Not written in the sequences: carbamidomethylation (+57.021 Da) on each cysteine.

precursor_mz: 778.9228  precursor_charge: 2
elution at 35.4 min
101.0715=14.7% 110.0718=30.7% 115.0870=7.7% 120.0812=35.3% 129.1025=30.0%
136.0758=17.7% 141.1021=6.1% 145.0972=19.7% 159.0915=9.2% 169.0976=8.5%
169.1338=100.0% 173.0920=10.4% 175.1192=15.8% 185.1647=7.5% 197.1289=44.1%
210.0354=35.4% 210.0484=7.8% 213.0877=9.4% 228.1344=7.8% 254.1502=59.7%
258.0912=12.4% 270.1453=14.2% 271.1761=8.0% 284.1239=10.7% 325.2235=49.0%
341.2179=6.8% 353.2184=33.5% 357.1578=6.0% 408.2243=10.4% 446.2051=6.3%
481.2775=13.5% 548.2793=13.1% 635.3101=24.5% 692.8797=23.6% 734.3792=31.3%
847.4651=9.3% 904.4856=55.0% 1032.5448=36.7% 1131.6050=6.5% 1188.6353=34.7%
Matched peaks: 101.0715 -> Imm-Q; 145.0972 -> a2; 173.0920 -> b2; 175.1192 -> y1; 254.1502 -> internal-PVG; 270.1453 -> b3; 353.2184 -> internal-PVGV; 408.2243 -> b5-H2O; 481.2775 -> internal-PVGVQ; 548.2793 -> y6; 635.3101 -> y7; 692.8797 -> y15^2; 734.3792 -> y8; 847.4651 -> y9; 904.4856 -> y10; 1032.5448 -> y11; 1131.6050 -> y12; 1188.6353 -> y13
Potential peptides:
1. TAPVGVQGIVSGATGSR (99%)
Molecular formula: C65H113N21O23 | Calculated monoisotopic mass: 1555.8318 Da | Precursor error: -0.5 ppm | Bonds covered: 11 of 16 | Termini: one end was not made by the enzyme | Residues the ladder does not order: T1-A2, G12-S16

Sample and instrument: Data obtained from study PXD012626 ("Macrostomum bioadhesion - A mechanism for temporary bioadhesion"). The sample comes from Macrostomum lignano. Recorded for this sample: strain: DV1. For digestion, trypsin was used. Mass spectrometer Q Exactive, fragmentation HCD.